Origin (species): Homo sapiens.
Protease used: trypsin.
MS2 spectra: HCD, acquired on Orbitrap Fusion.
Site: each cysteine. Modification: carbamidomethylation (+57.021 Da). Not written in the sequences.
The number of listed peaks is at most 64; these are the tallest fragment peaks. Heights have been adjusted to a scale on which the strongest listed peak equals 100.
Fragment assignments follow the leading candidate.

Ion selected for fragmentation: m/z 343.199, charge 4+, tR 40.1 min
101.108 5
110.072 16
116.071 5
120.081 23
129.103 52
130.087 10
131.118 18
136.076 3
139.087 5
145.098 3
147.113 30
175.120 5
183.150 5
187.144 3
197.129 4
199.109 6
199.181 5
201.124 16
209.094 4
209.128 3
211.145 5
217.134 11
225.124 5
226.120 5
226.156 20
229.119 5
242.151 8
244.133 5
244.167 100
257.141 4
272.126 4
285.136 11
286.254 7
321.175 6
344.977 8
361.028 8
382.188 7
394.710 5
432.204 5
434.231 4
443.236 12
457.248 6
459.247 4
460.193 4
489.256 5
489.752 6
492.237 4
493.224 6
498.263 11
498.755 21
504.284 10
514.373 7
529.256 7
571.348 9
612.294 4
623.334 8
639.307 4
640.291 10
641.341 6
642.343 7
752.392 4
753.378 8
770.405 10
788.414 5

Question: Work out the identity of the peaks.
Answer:
147.113 → y1+ +K
244.167 → y2+ +P
242.151 → b2+ +IQ
623.334 → b5+ +PFH
770.405 → b6+ +F
129.103 → y1-H2O+
130.087 → y1-NH3+
226.156 → y2-H2O+
225.124 → b2-NH3+
752.392 → b6-H2O+
753.378 → b6-NH3+
382.188 → internal PFH
432.204 → internal FHF
504.284 → internal FIKD
529.256 → internal PFHF
642.343 → internal PFHFI
101.108 → immonium K
110.072 → immonium H
120.081 → immonium F

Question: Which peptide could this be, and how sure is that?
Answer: IQPFHFIKDPK, 0.99

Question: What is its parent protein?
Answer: F-box only protein 22 (FBXO22, Q8NEZ5), residues 187 to 197.

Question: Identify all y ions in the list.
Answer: y1 and y2.

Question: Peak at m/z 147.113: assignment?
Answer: The peak at m/z 147.113 is assigned to y1+, which represents the last residue (K), charge 1+.

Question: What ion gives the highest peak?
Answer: Peak at m/z 244.167, assigned y2+: the last 2 residues (PK), charge 1+.